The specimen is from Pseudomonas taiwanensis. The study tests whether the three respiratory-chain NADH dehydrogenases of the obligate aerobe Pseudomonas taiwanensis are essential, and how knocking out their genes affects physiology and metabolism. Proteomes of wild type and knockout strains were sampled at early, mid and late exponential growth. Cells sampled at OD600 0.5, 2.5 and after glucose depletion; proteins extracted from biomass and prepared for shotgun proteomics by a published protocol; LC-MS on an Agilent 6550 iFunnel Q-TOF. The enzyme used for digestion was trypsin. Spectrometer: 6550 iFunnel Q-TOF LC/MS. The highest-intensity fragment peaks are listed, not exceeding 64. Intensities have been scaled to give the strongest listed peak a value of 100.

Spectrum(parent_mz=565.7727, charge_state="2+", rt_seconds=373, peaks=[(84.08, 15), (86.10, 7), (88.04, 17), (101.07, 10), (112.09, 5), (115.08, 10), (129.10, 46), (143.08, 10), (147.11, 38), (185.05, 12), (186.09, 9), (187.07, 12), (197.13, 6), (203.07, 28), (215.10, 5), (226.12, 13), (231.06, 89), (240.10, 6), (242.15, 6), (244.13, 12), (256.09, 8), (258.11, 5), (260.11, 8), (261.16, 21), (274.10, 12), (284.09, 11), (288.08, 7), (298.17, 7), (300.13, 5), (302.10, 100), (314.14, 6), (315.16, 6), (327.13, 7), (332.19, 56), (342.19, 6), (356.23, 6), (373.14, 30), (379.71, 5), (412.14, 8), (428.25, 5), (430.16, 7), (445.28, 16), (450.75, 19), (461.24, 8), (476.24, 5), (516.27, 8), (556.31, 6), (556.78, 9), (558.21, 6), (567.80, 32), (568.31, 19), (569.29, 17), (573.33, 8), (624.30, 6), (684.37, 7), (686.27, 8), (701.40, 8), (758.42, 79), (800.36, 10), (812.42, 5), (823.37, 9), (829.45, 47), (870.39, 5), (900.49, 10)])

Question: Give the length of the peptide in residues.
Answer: Length: 11 residues.

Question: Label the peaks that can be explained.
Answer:
mz,ion
147.11,y1 +K
261.16,y2 +N
332.19,y3 +A
445.28,y4 +I
573.33,y5 +Q
701.40,y6 +Q
758.42,y7 +G
379.71,y7^2+
829.45,y8 +A
900.49,y9 +A
450.75,y9^2+
231.06,b2 +DD
302.10,b3 +A
373.14,b4 +A
430.16,b5 +G
558.21,b6 +Q
686.27,b7 +Q
870.39,b9 +IA
129.10,y1-H2O
244.13,y2-NH3
315.16,y3-NH3
428.25,y4-NH3
556.31,y5-NH3
684.37,y6-NH3
812.42,y8-NH3
284.09,b3-H2O
412.14,b5-H2O
88.04,a1
203.07,a2
274.10,a3
556.78,p-H2O^2+
143.08,int. AA
186.09,int. GQ
187.07,int. DA
242.15,int. QI
258.11,int. DAA
314.14,int. GQQ
84.08,immonium K-NH3
86.10,immonium L/I
101.07,immonium Q

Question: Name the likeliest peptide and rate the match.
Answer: {"DDAAGQQIANK": 0.99}

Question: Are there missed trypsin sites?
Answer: No, none.

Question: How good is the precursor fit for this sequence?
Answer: Calculated m/z 565.7755 implies an error of -4.9 ppm.